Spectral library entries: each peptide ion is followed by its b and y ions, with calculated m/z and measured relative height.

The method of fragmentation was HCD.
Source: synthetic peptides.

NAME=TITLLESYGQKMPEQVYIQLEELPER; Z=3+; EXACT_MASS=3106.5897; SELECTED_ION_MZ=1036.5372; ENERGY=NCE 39
# m/z (Th)  rel_int  ion
175.12  76.7  y(1)
215.14  100.0  b(2)
316.19  50.9  b(3)
401.21  58.1  y(3)
429.27  18.6  b(4)
514.30  56.0  y(4)
542.35  7.7  b(5)
643.34  45.2  y(5)
772.38  51.3  y(6)
885.47  32.7  y(7)
1013.53  48.2  y(8)
1126.61  36.8  y(9)
1289.67  55.5  y(10)
1365.71  15.3  b(12)
1388.74  18.4  y(11)
1516.80  8.4  y(12)
1742.90  30.2  y(14)

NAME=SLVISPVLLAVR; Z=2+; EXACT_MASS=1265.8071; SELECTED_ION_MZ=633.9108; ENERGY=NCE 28
# m/z (Th)  rel_int  ion
175.12  2.3  y(1)
201.12  69.4  b(2)
274.19  1.8  y(2)
300.19  87.4  b(3)
345.22  4.5  y(3)
384.26  17.6  y(7)++
413.28  12.8  b(4)
427.78  14.2  y(8)++
458.31  4.2  y(4)
484.32  1.1  y(9)++
500.31  9.9  b(5)
533.85  3.2  y(10)++
571.39  4.3  y(5)
597.36  0.5  b(6)
670.46  2.8  y(6)
696.43  0.4  b(7)
767.51  76.7  y(7)
809.51  0.4  b(8)
854.55  100.0  y(8)
967.63  70.3  y(9)
1066.70  18.2  y(10)

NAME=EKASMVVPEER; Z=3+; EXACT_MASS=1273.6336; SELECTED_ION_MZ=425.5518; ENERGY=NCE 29
# m/z (Th)  rel_int  ion
175.12  13.3  y(1)
258.14  5.1  b(2)
265.63  36.6  y(4)++
304.16  21.5  y(2)
315.17  0.7  y(5)++
430.22  5.6  y(7)++
433.20  11.4  y(3)
530.26  100.0  y(4)
547.25  7.0  b(5)
629.33  11.9  y(5)
646.32  17.9  b(6)
728.39  1.1  y(6)

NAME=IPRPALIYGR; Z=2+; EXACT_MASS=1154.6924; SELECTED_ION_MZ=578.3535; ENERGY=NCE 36
# m/z (Th)  rel_int  ion
175.12  18.4  y(1)
211.14  3.7  b(2)
232.14  3.0  y(2)
367.25  18.5  b(3)
395.20  1.0  y(3)
395.23  3.9  y(7)++
473.29  12.9  y(8)++
508.29  4.9  y(4)
521.81  28.5  y(9)++
535.34  4.7  b(5)
621.37  4.8  y(5)
648.42  20.7  b(6)
692.41  5.6  y(6)
761.50  20.3  b(7)
789.46  100.0  y(7)
924.57  6.7  b(8)
945.56  2.6  y(8)
981.59  8.5  b(9)

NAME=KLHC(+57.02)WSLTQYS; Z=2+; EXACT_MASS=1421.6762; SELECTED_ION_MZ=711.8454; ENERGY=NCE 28
# m/z (Th)  rel_int  ion
106.05  19.7  y(1)
242.19  15.9  b(2)
269.11  63.2  y(2)
379.25  12.5  b(3)
397.17  11.7  y(3)
463.24  22.1  b(7)++
513.76  35.9  b(8)++
539.28  12.9  b(4)
577.79  100.0  b(9)++
659.32  58.3  b(10)++
725.36  15.2  b(5)
812.39  17.4  b(6)
925.47  38.4  b(7)
1026.52  40.6  b(8)
1154.58  60.0  b(9)
1181.50  12.7  y(9)
1294.59  16.1  y(10)

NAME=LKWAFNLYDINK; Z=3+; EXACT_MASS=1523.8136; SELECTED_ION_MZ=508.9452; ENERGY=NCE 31
# m/z (Th)  rel_int  ion
147.11  10.2  y(1)
242.19  12.4  b(2)
245.14  2.3  y(4)++
261.16  59.4  y(2)
323.69  1.4  b(5)++
326.67  11.1  y(5)++
374.24  38.5  y(3)
380.71  6.9  b(6)++
383.21  4.0  y(6)++
428.27  5.7  b(3)
437.25  2.4  b(7)++
440.23  0.8  y(7)++
489.27  98.2  y(4)
499.30  10.0  b(4)
513.77  0.4  y(8)++
549.28  0.2  y(9)++
642.32  0.4  y(10)++
646.37  9.8  b(5)
652.33  100.0  y(5)
689.86  0.3  b(11)++
706.37  6.8  y(11)++
760.41  23.1  b(6)
765.41  20.7  y(6)
873.50  7.7  b(7)
879.46  8.4  y(7)
1026.53  3.0  y(8)
1097.56  2.5  y(9)
1151.59  0.9  b(9)
1283.64  0.8  y(10)

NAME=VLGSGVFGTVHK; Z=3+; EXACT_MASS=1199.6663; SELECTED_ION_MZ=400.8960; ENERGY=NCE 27
# m/z (Th)  rel_int  ion
147.11  13.3  y(1)
192.12  0.1  y(3)++
213.16  22.6  b(2)
242.65  0.8  y(4)++
270.18  2.3  b(3)
271.16  2.0  y(5)++
284.17  32.5  y(2)
344.69  19.5  y(6)++
357.21  0.5  b(4)
383.24  7.5  y(3)
394.23  5.6  y(7)++
414.23  11.5  b(5)
422.74  14.5  y(8)++
466.25  13.6  y(9)++
484.29  8.5  y(4)
494.76  32.8  y(10)++
513.30  3.8  b(6)
541.31  63.7  y(5)
551.31  14.9  y(11)++
688.38  100.0  y(6)
787.45  5.6  y(7)
844.47  13.4  y(8)
931.50  4.5  y(9)
988.52  7.4  y(10)